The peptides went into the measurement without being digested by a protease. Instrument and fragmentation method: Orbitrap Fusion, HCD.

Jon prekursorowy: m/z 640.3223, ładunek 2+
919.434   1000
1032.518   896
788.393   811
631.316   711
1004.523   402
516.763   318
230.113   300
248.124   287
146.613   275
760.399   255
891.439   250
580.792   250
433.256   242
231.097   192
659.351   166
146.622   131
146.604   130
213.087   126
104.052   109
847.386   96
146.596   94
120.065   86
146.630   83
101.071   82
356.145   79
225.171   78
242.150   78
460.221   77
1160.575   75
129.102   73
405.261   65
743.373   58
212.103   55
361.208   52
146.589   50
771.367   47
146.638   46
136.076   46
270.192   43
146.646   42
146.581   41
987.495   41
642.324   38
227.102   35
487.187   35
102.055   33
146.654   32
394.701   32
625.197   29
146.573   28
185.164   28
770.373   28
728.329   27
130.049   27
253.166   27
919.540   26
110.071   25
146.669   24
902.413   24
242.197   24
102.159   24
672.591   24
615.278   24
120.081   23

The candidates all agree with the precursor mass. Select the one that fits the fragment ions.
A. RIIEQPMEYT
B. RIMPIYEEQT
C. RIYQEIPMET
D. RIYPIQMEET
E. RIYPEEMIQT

(E)
Matched b and y ions stand at 4 for A, 7 for B, 6 for C, 6 for D and 15 for E.

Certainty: 99%
Peaks accounted for: 919.43 = b7, 1032.52 = b8, 788.39 = b6, 631.32 = precursor-H2O++, 1004.52 = a8, 516.76 = b8++, 230.11 = y2-H2O, 248.12 = y2, 760.40 = a6, 891.44 = a7, 580.79 = b9++, 433.26 = b3, 231.10 = y2-NH3, 659.35 = b5, 104.05 = imm(M), 847.39 = y7, 120.07 = y1, 101.07 = imm(Q), 356.15 = internal-PEE, 242.15 = internal-IQ, 460.22 = b7++, 1160.58 = b9, 405.26 = a3, 361.21 = y3, 771.37 = b6-NH3, 136.08 = imm(Y), 270.19 = b2, 642.32 = b5-NH3, 227.10 = internal-PE, 487.19 = internal-PEEM, 102.06 = y1-H2O, 394.70 = b6++, 728.33 = internal-PEEMIQ, 253.17 = b2-NH3, 902.41 = b7-NH3, 242.20 = a2